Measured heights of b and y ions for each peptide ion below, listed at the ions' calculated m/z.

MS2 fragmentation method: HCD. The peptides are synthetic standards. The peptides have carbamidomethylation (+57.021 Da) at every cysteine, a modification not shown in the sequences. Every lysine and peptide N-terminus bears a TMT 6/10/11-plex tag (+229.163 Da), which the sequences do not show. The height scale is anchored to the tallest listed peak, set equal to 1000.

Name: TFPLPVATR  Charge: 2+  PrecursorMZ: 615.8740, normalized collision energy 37
1. 175.1190:660 "y1"
2. 276.1666:50 "y2"
3. 331.2179:480 "b1"
4. 347.2037:50 "y3"
5. 446.2722:20 "y4"
6. 478.2863:590 "b2"
7. 543.3250:260 "y5"
8. 575.3391:60 "b3"
9. 656.4090:70 "y6"
10. 688.4232:1000 "b4"
11. 753.4617:980 "y7"
12. 785.4759:40 "b5"
13. 884.5443:210 "b6"
14. 900.5302:530 "y8"
15. 955.5814:150 "b7"

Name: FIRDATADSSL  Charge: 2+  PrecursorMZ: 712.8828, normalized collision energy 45
1. 132.1019:592 "y1"
2. 219.1339:487 "y2"
3. 377.2386:947 "b1"
4. 416.7476:66 "b5(2+)"
5. 467.2714:158 "b6(2+)"
6. 490.3227:540 "b2"
7. 502.7899:184 "b7(2+)"
8. 560.3034:1000 "b8(2+)"
9. 603.8195:39 "b9(2+)"
10. 646.4238:66 "b3"
11. 761.4507:105 "b4"
12. 832.4879:53 "b5"
13. 933.5355:53 "b6"
14. 935.4429:26 "y9"
15. 1004.5726:39 "b7"
16. 1119.5996:197 "b8"

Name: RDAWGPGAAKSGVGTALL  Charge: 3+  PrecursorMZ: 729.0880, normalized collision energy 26
1. 132.1019:182 "y1"
2. 245.1860:637 "y2"
3. 251.1528:546 "b2(2+)"
4. 286.6713:91 "b3(2+)"
5. 379.7110:91 "b4(2+)"
6. 408.2217:182 "b5(2+)"
7. 456.7481:91 "b6(2+)"
8. 501.2982:182 "b2"
9. 520.7774:182 "b8(2+)"
10. 556.2960:182 "b9(2+)"
11. 714.4246:546 "y14(2+)"
12. 717.4141:182 "y8"
13. 778.4409:182 "b11(2+)"
14. 806.9517:182 "b12(2+)"
15. 807.4643:182 "y15(2+)"
16. 815.4362:91 "b5"
17. 842.9828:182 "y16(2+)"
18. 856.4858:454 "b13(2+)"
19. 884.9966:182 "b14(2+)"
20. 935.5204:273 "b15(2+)"
21. 971.0389:1000 "b16(2+)"
22. 1027.5811:273 "b17(2+)"

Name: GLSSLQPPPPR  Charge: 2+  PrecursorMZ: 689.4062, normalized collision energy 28
1. 175.1190:110 "y1"
2. 272.1717:50 "y2"
3. 287.1917:150 "b1"
4. 369.2245:100 "y3"
5. 400.2757:180 "b2"
6. 466.2773:140 "y4"
7. 487.3078:120 "b3"
8. 546.3140:340 "y10(2+)"
9. 563.3300:690 "y5"
10. 574.3398:160 "b4"
11. 687.4238:260 "b5"
12. 691.3886:130 "y6"
13. 804.4727:70 "y7"
14. 815.4824:1000 "b6"
15. 891.5047:70 "y8"
16. 912.5352:70 "b7"
17. 978.5367:140 "y9"
18. 1009.5880:20 "b8"
19. 1091.6207:30 "y10"

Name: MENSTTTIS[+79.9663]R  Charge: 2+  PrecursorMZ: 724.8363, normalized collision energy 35
1. 175.1190:760 "y1"
2. 361.2107:850 "b1"
3. 490.2533:1000 "b2"
4. 604.2962:550 "b3"
5. 691.3282:590 "b4"
6. 792.3759:630 "b5"
7. 893.4236:620 "b6"
8. 994.4713:560 "b7"
9. 1107.5553:110 "b8"

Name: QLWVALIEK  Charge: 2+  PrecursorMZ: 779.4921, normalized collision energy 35
1. 358.2288:1000 "b1"
2. 376.2757:600 "y1"
3. 471.3128:780 "b2"
4. 505.3183:450 "y2"
5. 618.4024:340 "y3"
6. 657.3922:530 "b3"
7. 731.4865:270 "y4"
8. 756.4606:450 "b4"
9. 802.5236:520 "y5"
10. 827.4977:280 "b5"
11. 901.5920:270 "y6"
12. 940.5817:190 "b6"
13. 1053.6658:100 "b7"
14. 1087.6713:210 "y7"
15. 1182.7084:70 "b8"
16. 1200.7554:160 "y8"

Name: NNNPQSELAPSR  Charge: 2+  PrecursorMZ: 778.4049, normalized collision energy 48
1. 175.1190:620 "y1"
2. 262.1510:60 "y2"
3. 344.2131:660 "b1"
4. 359.2037:480 "y3"
5. 458.2561:590 "b2"
6. 543.3250:420 "y5"
7. 572.2990:1000 "b3"
8. 669.3517:90 "b4"
9. 672.3675:60 "y6"
10. 759.3995:120 "y7"
11. 797.4103:120 "b5"
12. 884.4424:90 "b6"
13. 887.4581:40 "y8"
14. 984.5109:230 "y9"
15. 1013.4849:130 "b7"
16. 1098.5538:50 "y10"
17. 1126.5690:20 "b8"
18. 1212.5967:30 "y11"

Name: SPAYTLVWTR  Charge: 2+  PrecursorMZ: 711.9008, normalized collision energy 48
1. 175.1190:1000 "y1"
2. 276.1666:200 "y2"
3. 317.2022:870 "b1"
4. 414.2550:20 "b2"
5. 462.2459:200 "y3"
6. 485.2921:580 "b3"
7. 561.3143:130 "y4"
8. 648.3555:600 "b4"
9. 674.3984:90 "y5"
10. 749.4031:660 "b5"
11. 775.4461:70 "y6"
12. 862.4872:220 "b6"
13. 938.5094:60 "y7"
14. 961.5556:40 "b7"
15. 1009.5466:50 "y8"
16. 1106.5994:160 "y9"

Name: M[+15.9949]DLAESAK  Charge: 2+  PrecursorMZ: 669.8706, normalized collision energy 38
1. 376.2757:930 "y1"
2. 377.2056:210 "b1"
3. 447.3128:520 "y2"
4. 492.2325:380 "b2"
5. 534.3448:1000 "y3"
6. 605.3166:140 "b3"
7. 663.3875:600 "y4"
8. 676.3537:100 "b4"
9. 734.4246:570 "y5"
10. 805.3963:110 "b5"
11. 847.5087:640 "y6"
12. 892.4283:60 "b6"
13. 962.5356:340 "y7"

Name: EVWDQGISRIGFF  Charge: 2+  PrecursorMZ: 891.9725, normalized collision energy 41
1. 166.0863:50 "y1"
2. 313.1547:70 "y2"
3. 359.2128:1000 "b1"
4. 458.2812:390 "b2"
5. 644.3605:130 "b3"
6. 650.8460:100 "b9(2+)"
7. 707.3880:40 "b10(2+)"
8. 726.3933:70 "y6"
9. 759.3875:500 "b4"
10. 887.4460:110 "b5"
11. 896.4988:80 "y8"
12. 944.4675:230 "b6"
13. 1024.5575:350 "y9"
14. 1139.5844:60 "y10"
15. 1424.7321:70 "y12"

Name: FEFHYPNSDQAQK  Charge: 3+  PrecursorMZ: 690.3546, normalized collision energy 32
1. 376.2757:560 "y1"
2. 377.2386:30 "b1"
3. 395.7079:670 "b4(2+)"
4. 477.2396:230 "b5(2+)"
5. 504.3343:430 "y2"
6. 506.2812:230 "b2"
7. 558.7960:650 "y8(2+)"
8. 575.3714:460 "y3"
9. 582.7874:70 "b7(2+)"
10. 626.3034:40 "b8(2+)"
11. 640.3276:190 "y9(2+)"
12. 653.3496:730 "b3"
13. 683.8169:190 "b9(2+)"
14. 703.4300:310 "y4"
15. 708.8571:30 "y10(2+)"
16. 747.8462:150 "b10(2+)"
17. 783.3647:60 "b11(2+)"
18. 790.4086:1000 "b4"
19. 818.4570:220 "y5"
20. 905.4890:290 "y6"
21. 953.4719:600 "b5"
22. 1019.5319:140 "y7"
23. 1116.5847:470 "y8"
24. 1279.6479:30 "y9"

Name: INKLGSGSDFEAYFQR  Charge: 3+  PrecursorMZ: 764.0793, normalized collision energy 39
1. 175.1190:800 "y1"
2. 303.1775:100 "y2"
3. 343.2543:360 "b1"
4. 407.7812:300 "b3(2+)"
5. 450.2459:120 "y3"
6. 457.2972:170 "b2"
7. 464.3232:160 "b4(2+)"
8. 492.8340:170 "b5(2+)"
9. 536.3500:130 "b6(2+)"
10. 564.8607:100 "b7(2+)"
11. 608.3767:60 "b8(2+)"
12. 613.3093:110 "y4"
13. 665.8902:1000 "b9(2+)"
14. 684.3464:410 "y5"
15. 739.4244:250 "b10(2+)"
16. 803.9457:670 "b11(2+)"
17. 813.3890:80 "y6"
18. 839.4642:450 "b12(2+)"
19. 917.4703:40 "y14(2+)"
20. 920.9959:110 "b13(2+)"
21. 960.4574:460 "y7"
22. 974.4918:170 "y15(2+)"
23. 1058.5594:110 "b15(2+)"
24. 1219.5378:60 "y10"
25. 1306.5698:40 "y11"
26. 1363.5913:140 "y12"
27. 1476.6754:60 "y13"

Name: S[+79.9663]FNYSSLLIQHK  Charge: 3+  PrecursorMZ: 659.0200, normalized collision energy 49
1. 257.1710:170 "y2(2+)"
2. 376.2757:1000 "y1"
3. 397.1686:100 "b1"
4. 513.3347:370 "y2"
5. 641.3932:60 "y3"
6. 658.2799:300 "b3"
7. 659.3900:20 "y9(2+)"
8. 754.4773:40 "y4"
9. 821.3433:60 "b4"

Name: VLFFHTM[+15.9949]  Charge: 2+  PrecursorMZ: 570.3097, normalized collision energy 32
1. 166.0532:60 "y1"
2. 267.1009:260 "y2"
3. 329.2386:70 "b1"
4. 404.1598:70 "y3"
5. 437.2628:290 "b5(2+)"
6. 442.3227:110 "b2"
7. 487.7867:340 "b6(2+)"
8. 551.2283:20 "y4"
9. 589.3911:460 "b3"
10. 698.2966:10 "y5"
11. 736.4595:1000 "b4"
12. 811.3807:20 "y6"
13. 873.5184:190 "b5"